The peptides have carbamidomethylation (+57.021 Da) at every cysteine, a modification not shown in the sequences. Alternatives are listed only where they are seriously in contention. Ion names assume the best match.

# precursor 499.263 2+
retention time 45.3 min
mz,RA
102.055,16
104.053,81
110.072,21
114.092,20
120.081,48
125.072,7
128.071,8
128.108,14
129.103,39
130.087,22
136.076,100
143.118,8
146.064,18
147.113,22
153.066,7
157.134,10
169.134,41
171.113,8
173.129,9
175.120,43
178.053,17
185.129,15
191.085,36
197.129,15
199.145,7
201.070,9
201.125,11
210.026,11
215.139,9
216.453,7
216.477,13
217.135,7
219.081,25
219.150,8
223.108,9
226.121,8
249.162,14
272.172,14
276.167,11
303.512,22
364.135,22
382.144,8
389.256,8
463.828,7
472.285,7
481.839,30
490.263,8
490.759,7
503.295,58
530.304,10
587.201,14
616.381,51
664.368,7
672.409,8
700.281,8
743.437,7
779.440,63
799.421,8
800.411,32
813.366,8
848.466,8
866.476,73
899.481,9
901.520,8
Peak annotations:
imm. M: 104.053
imm. Y: 136.076
y1: 175.120
a2: 191.085
internal IT-H2O: 197.129
b2-H2O: 201.070
internal IT: 215.139
b2: 219.081
y2: 276.167
b3-H2O: 364.135
b3: 382.144
y3: 389.256
precursor-H2O++: 490.263
y4: 503.295
y5: 616.381
y6: 779.440
y7-H2O: 848.466
y7: 866.476
Ranked matches:
* MSYLNITR	99%
PTMs: none; Elemental formula: C43H72N12O13S; Backbone bonds with an ion: 7 of 7; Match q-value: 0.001; Observed mass: 996.511 Da; Order not shown by the fragments: none

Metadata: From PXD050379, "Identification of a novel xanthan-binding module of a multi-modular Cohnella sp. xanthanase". Taxonomy: Cohnella sp. Recorded for this sample: strain: 56 VKM B-36720; genome: JAZDQE000000000; material: culture supernatant (secretome); extract: in-gel tryptic digest. Enzyme used for proteolysis: trypsin. Peptides were fragmented with HCD and the spectra were recorded on Q Exactive HF.